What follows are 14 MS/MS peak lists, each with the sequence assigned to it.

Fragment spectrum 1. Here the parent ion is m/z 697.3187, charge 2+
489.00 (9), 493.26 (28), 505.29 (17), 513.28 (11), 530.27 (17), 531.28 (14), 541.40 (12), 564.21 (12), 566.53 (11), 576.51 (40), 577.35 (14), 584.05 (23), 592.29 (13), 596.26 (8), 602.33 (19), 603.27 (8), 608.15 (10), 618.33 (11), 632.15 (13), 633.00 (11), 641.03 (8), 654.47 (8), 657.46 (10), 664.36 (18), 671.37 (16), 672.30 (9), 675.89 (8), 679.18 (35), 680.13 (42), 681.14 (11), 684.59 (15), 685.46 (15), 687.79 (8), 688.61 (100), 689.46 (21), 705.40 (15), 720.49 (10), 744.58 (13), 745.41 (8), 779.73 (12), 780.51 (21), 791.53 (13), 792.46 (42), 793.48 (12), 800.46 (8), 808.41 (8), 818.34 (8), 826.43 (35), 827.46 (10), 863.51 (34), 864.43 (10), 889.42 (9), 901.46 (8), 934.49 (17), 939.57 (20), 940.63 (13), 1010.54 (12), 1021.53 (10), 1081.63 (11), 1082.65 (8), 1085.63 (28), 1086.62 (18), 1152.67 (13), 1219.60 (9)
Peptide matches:
1. AAETSAASEAC(cam)VAR [0.90]
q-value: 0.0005
Labelled peaks:
mz,ion
505.29,y4+
576.51,y5+
705.40,y6+
792.46,y7+
863.51,y8+
934.49,y9+
1021.53,y10+
531.28,b6+
602.33,b7+
818.34,b9+
889.42,b10+
1219.60,b13+
513.28,b6-H2O+
671.37,b8-H2O+
800.46,b9-H2O+
688.61,precursor-H2O++
577.35,y5+ iso1
603.27,b7+ iso1
672.30,b8-H2O+ iso1
793.48,y7+ iso1
864.43,y8+ iso1

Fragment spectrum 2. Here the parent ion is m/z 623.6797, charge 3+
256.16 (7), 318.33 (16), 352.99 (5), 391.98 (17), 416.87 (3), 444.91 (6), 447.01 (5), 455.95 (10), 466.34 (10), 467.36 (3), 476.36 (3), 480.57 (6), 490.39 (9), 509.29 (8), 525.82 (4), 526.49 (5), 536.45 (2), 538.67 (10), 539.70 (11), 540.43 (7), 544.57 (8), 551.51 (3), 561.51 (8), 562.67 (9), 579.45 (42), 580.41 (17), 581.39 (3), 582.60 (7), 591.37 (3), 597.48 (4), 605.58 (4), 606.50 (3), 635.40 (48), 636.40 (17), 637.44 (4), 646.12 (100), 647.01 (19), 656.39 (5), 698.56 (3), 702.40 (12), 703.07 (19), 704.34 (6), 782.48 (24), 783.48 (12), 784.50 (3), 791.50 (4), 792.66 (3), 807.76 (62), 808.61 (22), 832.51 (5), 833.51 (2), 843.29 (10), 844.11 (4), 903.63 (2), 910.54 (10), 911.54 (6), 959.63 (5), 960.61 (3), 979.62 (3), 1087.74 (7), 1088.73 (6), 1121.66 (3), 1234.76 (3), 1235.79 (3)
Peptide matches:
1. ALAPILPDPAQFPYTVR [0.99]
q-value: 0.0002
Labelled peaks:
mz,ion
635.40,y5+
318.33,y5++
782.48,y6+
391.98,y6++
910.54,y7+
455.95,y7++
539.70,y9++
597.48,y10++
646.12,y11++
702.40,y12++
807.76,y14++
843.29,y15++
466.34,b5+
579.45,b6+
791.50,b8+
444.91,b9++
959.63,b10+
1087.74,b11+
544.57,b11++
1234.76,b12+
561.51,b6-H2O+
467.36,b5+ iso1
580.41,b6+ iso1
636.40,y5+ iso1
783.48,y6+ iso1
792.66,b8+ iso1
911.54,y7+ iso1
960.61,b10+ iso1
1088.73,b11+ iso1
1235.79,b12+ iso1

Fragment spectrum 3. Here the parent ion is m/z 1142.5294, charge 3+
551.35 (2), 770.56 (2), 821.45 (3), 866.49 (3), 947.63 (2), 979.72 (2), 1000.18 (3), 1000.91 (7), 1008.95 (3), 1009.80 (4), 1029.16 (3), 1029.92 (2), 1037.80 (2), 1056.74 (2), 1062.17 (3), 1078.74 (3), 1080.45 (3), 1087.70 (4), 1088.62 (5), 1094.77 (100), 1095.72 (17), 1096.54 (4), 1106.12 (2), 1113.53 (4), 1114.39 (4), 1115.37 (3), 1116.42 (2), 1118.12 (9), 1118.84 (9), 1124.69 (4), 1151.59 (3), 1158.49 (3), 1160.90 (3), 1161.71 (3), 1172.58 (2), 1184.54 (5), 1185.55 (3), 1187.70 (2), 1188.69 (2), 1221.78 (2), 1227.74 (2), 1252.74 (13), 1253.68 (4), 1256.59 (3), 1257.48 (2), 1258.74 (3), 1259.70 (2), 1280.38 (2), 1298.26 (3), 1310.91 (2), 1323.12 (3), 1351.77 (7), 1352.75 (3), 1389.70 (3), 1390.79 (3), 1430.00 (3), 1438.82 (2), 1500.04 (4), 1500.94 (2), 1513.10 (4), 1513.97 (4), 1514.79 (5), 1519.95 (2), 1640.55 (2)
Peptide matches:
1. ELNPDIKDFDASC(cam)FTGTYVTGDIDEAYLQK [0.90]
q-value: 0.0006
Labelled peaks:
mz,ion
866.49,y7+
979.72,y8+
1094.77,y9+
1151.59,y10+
1252.74,y11+
1351.77,y12+
1514.79,y13+
1187.70,b10+
1258.74,b11+
1087.70,b19++
1519.95,b27++
1095.72,y9+ iso1
1188.69,b10+ iso1
1253.68,y11+ iso1
1259.70,b11+ iso1
1352.75,y12+ iso1

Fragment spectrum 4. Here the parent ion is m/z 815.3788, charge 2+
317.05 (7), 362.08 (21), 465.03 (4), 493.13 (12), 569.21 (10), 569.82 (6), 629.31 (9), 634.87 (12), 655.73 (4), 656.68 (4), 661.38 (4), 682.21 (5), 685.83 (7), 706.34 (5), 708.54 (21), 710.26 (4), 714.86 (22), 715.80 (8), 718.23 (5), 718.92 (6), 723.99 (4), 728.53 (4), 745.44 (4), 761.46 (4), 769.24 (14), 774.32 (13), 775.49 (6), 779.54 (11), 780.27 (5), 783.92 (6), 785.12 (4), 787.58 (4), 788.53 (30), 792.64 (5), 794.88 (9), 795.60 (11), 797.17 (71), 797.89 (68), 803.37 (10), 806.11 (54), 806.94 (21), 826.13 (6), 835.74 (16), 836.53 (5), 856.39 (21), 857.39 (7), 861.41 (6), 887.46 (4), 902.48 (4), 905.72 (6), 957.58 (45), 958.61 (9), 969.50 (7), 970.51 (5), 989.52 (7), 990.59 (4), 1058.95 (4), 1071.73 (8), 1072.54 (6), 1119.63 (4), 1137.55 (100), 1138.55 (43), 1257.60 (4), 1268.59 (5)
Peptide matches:
1. DVFMPALSSTM(ox)TEGK [0.99]
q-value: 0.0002
Labelled peaks:
mz,ion
682.21,y6+
769.24,y7+
856.39,y8+
969.50,y9+
1137.55,y11+
569.21,y11++
1268.59,y12+
634.87,y12++
708.54,y13++
362.08,b3+
493.13,b4+
661.38,b6+
774.32,b7+
861.41,b8+
806.11,precursor-H2O++
775.49,b7+ iso1
857.39,y8+ iso1
970.51,y9+ iso1
1138.55,y11+ iso1

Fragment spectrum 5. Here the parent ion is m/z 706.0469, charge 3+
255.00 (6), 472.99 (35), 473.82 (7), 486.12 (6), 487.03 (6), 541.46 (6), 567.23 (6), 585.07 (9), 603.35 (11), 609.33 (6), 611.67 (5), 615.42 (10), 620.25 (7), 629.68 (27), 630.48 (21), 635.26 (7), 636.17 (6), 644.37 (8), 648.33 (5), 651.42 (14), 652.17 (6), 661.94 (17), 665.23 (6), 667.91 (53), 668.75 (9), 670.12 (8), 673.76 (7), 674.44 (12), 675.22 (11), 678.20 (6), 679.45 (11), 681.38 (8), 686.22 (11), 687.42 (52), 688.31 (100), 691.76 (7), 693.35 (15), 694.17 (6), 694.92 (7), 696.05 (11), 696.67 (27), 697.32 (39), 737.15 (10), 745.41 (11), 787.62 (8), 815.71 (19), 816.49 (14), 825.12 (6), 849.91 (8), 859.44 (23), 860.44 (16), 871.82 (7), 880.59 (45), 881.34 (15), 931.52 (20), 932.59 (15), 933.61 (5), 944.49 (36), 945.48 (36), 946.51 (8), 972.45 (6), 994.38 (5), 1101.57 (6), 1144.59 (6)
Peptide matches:
1. DLKESLESGANINAATAVGKK [0.99]
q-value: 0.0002
Labelled peaks:
mz,ion
603.35,y6+
674.44,y7+
745.41,y8+
859.44,y9+
972.45,y10+
651.42,y14++
880.59,y18++
944.49,y19++
667.91,y20+++
486.12,b4+
1144.59,b11+
629.68,b12++
931.52,a9+
686.22,b6+ or b13++
860.44,y9+ iso1

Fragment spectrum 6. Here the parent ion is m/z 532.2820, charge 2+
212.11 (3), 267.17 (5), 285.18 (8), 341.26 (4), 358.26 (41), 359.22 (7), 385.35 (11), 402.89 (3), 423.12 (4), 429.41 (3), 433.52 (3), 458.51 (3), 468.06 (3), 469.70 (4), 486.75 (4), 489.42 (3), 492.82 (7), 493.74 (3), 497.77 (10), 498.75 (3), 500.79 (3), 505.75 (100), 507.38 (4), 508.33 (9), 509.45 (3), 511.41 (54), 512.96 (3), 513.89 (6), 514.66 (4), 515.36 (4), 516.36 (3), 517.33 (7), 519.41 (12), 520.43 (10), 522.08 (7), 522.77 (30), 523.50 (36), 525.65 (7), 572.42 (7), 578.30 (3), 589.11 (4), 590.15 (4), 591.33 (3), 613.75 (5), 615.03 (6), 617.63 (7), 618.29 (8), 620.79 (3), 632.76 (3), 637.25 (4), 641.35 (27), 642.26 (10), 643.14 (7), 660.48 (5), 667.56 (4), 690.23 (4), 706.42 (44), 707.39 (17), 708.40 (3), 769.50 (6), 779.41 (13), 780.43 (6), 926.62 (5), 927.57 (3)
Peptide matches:
1. FFKPADPNK [0.99]
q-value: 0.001
Labelled peaks:
mz,ion
358.26,y3+
641.35,y6+
769.50,y7+
385.35,y7++
706.42,b6+
341.26,y3-NH3+
267.17,a2+
523.50,precursor-H2O++
359.22,y3+ iso1
642.26,y6+ iso1
707.39,b6+ iso1

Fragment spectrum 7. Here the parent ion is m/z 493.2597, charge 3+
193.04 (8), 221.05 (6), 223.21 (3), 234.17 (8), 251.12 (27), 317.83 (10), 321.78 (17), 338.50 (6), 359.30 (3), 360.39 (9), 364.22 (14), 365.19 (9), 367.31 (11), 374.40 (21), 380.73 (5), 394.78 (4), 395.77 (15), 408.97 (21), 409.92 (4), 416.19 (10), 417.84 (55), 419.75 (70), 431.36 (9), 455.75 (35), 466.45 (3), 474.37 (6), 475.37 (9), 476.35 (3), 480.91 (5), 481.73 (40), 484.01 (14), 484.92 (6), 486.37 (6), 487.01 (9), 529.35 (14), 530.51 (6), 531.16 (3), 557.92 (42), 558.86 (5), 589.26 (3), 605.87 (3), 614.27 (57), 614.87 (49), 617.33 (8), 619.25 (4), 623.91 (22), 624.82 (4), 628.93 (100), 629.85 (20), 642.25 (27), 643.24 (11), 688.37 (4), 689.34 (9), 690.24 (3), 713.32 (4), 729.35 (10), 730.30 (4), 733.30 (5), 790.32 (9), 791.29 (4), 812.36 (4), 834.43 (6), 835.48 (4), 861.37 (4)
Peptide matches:
1. LHLGPVAGGGGSHYR [0.99]
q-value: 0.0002
Labelled peaks:
mz,ion
475.37,y3+
619.25,y5+
733.30,y7+
367.31,y7++
790.32,y8+
395.77,y8++
861.37,y9+
431.36,y9++
480.91,y10++
529.35,y11++
557.92,y12++
614.27,y13++
455.75,y14+++
251.12,b2+
364.22,b3+
617.33,b6+
688.37,b7+
223.21,a2+
476.35,y3+ iso1
791.29,y8+ iso1

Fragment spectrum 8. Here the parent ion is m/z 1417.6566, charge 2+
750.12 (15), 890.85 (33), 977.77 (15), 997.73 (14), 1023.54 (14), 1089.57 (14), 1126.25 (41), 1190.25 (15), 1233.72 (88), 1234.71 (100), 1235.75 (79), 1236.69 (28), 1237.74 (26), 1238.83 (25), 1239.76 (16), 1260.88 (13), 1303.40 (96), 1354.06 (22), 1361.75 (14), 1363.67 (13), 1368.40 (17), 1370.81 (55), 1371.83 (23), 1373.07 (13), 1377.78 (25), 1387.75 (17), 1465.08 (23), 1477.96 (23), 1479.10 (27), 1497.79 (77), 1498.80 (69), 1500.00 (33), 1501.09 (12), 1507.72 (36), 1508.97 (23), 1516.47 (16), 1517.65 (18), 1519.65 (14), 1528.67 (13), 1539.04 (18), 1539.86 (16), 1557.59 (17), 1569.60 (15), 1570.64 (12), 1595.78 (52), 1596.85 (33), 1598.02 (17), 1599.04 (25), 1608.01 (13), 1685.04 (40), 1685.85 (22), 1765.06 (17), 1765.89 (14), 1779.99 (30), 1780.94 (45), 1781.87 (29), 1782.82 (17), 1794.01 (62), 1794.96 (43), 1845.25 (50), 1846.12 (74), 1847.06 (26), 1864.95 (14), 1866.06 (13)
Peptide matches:
1. GATPEGAPDSSAPTPQPAIEEEAAAEGAGR [0.90]
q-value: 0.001
Labelled peaks:
mz,ion
1089.57,y11+
1370.81,y14+
1498.80,y15+
750.12,y15++
1595.78,y16+
1794.01,y18+
1864.95,y19+
1126.25,y23++
1190.25,y25++
1303.40,y27++
1354.06,y28++
1023.54,b12-H2O+
1371.83,y14+ iso1
1596.85,y16+ iso1
1794.96,y18+ iso1
1866.06,y19+ iso1

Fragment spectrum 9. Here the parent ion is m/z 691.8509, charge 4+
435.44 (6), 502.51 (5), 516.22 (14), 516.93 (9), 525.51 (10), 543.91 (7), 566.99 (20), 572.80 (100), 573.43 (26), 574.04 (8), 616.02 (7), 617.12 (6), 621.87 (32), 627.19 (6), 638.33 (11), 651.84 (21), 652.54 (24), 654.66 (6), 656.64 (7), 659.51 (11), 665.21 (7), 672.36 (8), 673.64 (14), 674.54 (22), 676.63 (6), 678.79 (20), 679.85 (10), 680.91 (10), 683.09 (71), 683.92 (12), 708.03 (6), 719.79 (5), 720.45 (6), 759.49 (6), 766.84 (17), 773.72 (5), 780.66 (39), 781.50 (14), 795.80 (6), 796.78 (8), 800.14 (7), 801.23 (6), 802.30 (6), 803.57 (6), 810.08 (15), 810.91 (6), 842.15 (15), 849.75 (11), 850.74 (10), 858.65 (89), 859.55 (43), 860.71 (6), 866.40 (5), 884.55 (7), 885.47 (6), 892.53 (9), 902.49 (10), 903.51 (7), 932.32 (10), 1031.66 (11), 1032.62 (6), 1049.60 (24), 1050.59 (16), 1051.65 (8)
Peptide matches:
1. EIHPNLPTFPSNDPSSNKPVDFRR [0.90]
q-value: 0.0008
Labelled peaks:
mz,ion
1031.66,y8+
651.84,y11++
766.84,y13++
810.08,y14++
858.65,y15++
572.80,y15+++
932.32,y16++
621.87,y16+++
902.49,b8+
1049.60,b9+
525.51,b9++
674.54,b12++
780.66,b14++
659.51,b18+++
884.55,b8-H2O+
903.51,b8+ iso1
1032.62,y8+ iso1
1050.59,b9+ iso1

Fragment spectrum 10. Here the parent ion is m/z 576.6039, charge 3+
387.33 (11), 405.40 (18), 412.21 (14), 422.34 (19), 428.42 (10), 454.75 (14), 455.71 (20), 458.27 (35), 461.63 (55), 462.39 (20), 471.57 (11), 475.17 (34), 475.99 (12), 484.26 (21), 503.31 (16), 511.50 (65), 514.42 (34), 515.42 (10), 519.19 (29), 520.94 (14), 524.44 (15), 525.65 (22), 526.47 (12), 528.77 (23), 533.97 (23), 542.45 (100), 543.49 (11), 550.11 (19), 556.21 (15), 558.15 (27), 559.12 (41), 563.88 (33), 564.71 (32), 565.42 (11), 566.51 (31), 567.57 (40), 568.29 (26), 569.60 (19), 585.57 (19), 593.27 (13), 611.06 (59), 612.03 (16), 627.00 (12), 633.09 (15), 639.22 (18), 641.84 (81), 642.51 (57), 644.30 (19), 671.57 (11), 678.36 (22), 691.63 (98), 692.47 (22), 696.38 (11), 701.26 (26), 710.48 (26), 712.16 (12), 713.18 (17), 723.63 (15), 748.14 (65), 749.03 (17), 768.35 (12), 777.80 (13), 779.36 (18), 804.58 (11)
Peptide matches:
1. YTQWVTFTGGEPDAR [0.90]
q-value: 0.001
Labelled peaks:
mz,ion
458.27,y4+
644.30,y6+
701.26,y7+
475.17,y9++
678.36,b5+
779.36,b6+
514.42,b8++

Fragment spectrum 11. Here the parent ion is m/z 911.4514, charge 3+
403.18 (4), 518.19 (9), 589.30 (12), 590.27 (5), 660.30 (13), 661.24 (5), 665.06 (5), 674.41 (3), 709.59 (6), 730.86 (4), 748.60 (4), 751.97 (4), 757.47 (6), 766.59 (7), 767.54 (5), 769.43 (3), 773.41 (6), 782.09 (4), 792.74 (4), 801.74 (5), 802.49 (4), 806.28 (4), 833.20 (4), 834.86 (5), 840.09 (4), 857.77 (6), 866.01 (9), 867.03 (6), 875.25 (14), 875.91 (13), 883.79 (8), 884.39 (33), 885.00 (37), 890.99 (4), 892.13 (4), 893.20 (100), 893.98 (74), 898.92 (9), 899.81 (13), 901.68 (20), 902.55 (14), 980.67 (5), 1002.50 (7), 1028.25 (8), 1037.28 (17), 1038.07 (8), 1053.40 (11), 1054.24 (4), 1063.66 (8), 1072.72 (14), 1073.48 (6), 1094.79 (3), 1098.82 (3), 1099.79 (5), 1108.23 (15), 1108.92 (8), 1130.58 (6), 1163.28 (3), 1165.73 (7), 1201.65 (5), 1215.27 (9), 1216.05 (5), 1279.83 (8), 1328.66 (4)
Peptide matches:
1. TSDAADRELSTAELAAQTQLAADVER [0.99]
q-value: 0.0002
Labelled peaks:
mz,ion
403.18,y3+
518.19,y4+
589.30,y5+
660.30,y6+
773.41,y7+
901.68,y8+
1002.50,y9+
1130.58,y10+
1201.65,y11+
674.41,b13++
730.86,b14++
766.59,b15++
866.01,b17++
980.67,b19++
1037.28,b20++
1072.72,b21++
1108.23,b22++
1165.73,b23++
1279.83,b25++
884.39,y8-NH3+
1063.66,b21-H2O++
1215.27,y23++ or b24++
590.27,y5+ iso1
661.24,y6+ iso1
902.55,y8+ iso1

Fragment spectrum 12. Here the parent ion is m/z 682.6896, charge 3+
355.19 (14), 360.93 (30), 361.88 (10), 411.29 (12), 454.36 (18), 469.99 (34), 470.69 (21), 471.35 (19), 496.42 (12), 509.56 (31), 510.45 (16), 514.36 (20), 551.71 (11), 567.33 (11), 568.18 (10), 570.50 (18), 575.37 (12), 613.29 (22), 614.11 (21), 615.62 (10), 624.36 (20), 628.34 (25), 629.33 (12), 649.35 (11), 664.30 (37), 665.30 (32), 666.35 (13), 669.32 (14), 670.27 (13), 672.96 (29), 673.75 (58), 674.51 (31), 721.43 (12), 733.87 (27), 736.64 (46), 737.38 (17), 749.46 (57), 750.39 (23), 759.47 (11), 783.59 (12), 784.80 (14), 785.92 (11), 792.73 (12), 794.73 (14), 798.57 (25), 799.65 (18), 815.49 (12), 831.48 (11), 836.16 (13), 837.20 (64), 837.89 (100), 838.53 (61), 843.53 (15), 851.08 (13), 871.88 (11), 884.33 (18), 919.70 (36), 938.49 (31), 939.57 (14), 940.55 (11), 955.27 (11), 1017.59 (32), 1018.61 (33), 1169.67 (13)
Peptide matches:
1. HAAHLVYDVYKPGSFVSR [0.90]
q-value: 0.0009
Labelled peaks:
mz,ion
360.93,y3+
749.46,y7+
570.50,y10++
815.49,y14++
919.70,y16++
955.27,y17++
454.36,b8++
1169.67,b10+
649.35,b11++
843.53,b15++
361.88,y3+ iso1
750.39,y7+ iso1

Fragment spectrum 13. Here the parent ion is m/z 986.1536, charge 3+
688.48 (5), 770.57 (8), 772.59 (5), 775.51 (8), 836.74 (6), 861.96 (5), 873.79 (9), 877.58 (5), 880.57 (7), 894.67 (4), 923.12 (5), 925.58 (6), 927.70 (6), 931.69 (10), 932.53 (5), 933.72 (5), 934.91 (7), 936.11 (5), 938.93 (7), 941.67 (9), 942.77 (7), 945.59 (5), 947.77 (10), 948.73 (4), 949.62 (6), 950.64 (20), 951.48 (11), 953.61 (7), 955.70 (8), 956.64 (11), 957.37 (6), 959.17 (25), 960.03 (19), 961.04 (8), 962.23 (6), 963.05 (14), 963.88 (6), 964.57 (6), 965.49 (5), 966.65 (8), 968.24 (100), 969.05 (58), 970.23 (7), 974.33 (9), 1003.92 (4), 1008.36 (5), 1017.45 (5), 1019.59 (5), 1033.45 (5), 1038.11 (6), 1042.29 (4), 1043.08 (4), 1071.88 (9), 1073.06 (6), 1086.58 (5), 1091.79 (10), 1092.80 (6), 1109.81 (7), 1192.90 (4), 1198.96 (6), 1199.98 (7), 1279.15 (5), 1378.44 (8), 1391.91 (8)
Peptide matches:
1. ILLMDDLC(cam)KGDDVFFAATGVSDGDLLR [0.90]
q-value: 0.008
Labelled peaks:
mz,ion
688.48,y6+
775.51,y7+
931.69,y9+
1071.88,y20++
974.33,b8+
963.05,b17++
1091.79,b20++
956.64,b8-H2O+
932.53,y9+ iso1

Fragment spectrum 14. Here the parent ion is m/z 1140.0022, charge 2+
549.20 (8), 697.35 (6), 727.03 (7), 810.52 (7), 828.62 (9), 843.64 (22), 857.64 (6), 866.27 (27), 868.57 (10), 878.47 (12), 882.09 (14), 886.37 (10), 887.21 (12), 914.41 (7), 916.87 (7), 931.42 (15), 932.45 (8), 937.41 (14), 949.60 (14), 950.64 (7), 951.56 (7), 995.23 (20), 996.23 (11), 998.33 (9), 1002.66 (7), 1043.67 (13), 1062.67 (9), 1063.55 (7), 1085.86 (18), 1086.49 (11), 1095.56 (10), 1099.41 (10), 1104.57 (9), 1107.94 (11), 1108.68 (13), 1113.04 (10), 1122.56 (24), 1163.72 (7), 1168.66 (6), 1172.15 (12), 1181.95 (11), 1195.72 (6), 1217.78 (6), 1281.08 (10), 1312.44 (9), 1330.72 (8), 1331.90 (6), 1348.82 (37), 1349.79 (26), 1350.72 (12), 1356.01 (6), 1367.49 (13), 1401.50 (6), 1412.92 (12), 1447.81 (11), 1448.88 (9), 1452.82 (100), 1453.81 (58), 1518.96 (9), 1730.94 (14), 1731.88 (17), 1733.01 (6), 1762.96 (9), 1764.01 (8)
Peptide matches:
1. C(cam)DGTDPDAVGQTLANM(ox)EALER [0.90]
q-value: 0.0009
Labelled peaks:
mz,ion
878.47,y7+
949.60,y8+
1062.67,y9+
1163.72,y10+
1348.82,y12+
1447.81,y13+
1518.96,y14+
1730.94,y16+
866.27,y16++
1002.66,y19++
549.20,b5+
931.42,b9+
1099.41,b11-NH3+
950.64,y8+ iso1
1063.55,y9+ iso1
1349.79,y12+ iso1
1448.88,y13+ iso1
1731.88,y16+ iso1

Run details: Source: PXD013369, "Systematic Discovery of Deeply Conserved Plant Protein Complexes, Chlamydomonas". The sample material stems from Chlamydomonas reinhardtii. Digestion was done with trypsin. Fragment masses are of low resolution, good to about 0.5 m/z.